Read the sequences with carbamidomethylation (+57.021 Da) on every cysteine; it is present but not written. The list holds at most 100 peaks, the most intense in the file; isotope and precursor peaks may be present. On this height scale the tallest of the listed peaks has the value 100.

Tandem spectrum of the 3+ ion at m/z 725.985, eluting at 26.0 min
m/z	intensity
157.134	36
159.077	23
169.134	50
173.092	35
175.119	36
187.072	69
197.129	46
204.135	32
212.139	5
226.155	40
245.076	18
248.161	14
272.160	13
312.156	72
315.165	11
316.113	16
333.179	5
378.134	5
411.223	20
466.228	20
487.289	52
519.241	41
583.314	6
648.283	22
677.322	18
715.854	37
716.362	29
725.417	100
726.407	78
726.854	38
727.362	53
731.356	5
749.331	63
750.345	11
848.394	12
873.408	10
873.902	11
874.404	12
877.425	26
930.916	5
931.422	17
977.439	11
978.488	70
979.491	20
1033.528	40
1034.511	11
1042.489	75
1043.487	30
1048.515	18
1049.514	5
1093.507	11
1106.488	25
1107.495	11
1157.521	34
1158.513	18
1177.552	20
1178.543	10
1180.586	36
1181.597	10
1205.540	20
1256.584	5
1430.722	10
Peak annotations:
* 204.135 = y2
* 333.179 = y3
* 519.241 = y5
* 648.283 = y6
* 749.331 = y7
* 848.394 = y8
* 977.439 = y9
* 1106.488 = y10
* 1205.540 = y11
* 1430.722 = y13
* 715.854 = y13(2+)
* 873.408 = y16(2+)
* 930.916 = y17(2+)
* 187.072 = b2
* 316.113 = b3
* 315.165 = y3-H2O
* 159.077 = a2
* 716.362 = y13(2+)+i
* 873.902 = y16(2+)+i
* 874.404 = y16(2+)+2i
* 1107.495 = y10+i
Best match: ADEDGEEPKVEEVTEGEEGK (99%)
Theoretical neutral mass: 2174.9339 Da
Cleavages seen: 13 of 19
Species: Leishmania mexicana
Observed mass: 2174.933 Da
Order not shown by the fragments: A1-D2, G5-E7, P8-K9, G16-E17, G19-K20

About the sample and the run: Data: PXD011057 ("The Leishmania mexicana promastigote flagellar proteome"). Sample species: Leishmania mexicana MHOM/GT/2001/U1103. Experimental condition: run type: fraction series; time: promastigote stage; material: deflagellated cell bodies; extract: detergent-soluble (1% octylglucoside supernatant); fraction: gel slice 3. Digestion of the proteins employed trypsin. The experiment used Q Exactive as its mass spectrometer.